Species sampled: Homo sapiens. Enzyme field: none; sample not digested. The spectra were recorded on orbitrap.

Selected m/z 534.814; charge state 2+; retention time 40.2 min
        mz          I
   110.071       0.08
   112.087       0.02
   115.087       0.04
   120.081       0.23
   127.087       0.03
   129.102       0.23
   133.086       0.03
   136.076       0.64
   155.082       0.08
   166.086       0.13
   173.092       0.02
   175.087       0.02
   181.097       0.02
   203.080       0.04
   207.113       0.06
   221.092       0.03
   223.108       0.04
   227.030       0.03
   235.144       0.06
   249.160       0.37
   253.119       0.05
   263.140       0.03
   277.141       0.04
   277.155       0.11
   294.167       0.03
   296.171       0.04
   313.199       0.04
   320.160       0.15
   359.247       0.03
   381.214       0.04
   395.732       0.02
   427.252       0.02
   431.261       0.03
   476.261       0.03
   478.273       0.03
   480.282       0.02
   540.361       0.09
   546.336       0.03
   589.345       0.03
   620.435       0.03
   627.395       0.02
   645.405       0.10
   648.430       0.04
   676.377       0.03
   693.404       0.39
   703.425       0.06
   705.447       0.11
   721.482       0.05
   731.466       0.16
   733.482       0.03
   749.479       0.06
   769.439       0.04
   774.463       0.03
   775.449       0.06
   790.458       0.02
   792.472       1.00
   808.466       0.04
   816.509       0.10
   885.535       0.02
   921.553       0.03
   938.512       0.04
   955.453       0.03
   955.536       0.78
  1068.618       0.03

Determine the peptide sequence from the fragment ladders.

The neutral mass calculated from the precursor m/z 534.814 and charge 2+ is 1067.613 Da.

y series (read from the C-terminus; start 19.018, water plus a proton):
y1 166.086: +147.068 = F
y2 253.119: +87.033 = S
y3 381.214: +128.095 = K
y4 480.282: +99.068 = V
y6 693.404: +213.122 = a gap that may be G + R, or N + V (this step gives no order)
y7 792.472: +99.068 = V
y8 955.536: +163.064 = Y
Remaining mass between the last y ion and MH+: 113.08 = L/I

The b series goes from the N-terminus, and its starting value is a proton (1.007):
b2 277.155: +276.148 = a gap that may be L/I + Y (this step gives no order)
b ion 589.345: +312.190 = possibly R + R
b ion 816.509: +227.164 = a gap that may be K + V (this step gives no order)
The last b ion falls 234.10 short of MH+ minus water, which corresponds to a gap that may be A + Y, or F + S, or H + P (this step gives no order)

Together the steps give LYV<gap 213.122>VKSF, with each open stretch written as its mass. Each L may be isoleucine.

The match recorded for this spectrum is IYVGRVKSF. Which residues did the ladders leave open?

The gap of 213.122 is GR, calculated 213.123.
Total: 1067.613 Da calculated, 1067.613 Da from the precursor.

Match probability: 0.99
Peak annotations:
mz,ion
112.087,R-NH3 immonium
120.081,F immonium
136.076,Y immonium
166.086,y1
235.144,int. YV-CO
249.160,a2
253.119,y2
263.140,int. YV
277.155,b2
313.199,int. VGR
320.160,int. YVG
381.214,y3
476.261,int. YVGR
478.273,y8²⁺
480.282,y4
589.345,b5
676.377,y6-NH3
693.404,y6
774.463,y7-H2O
775.449,y7-NH3
792.472,y7
816.509,b7
885.535,b8-H2O
938.512,y8-NH3
955.536,y8
1068.618,parent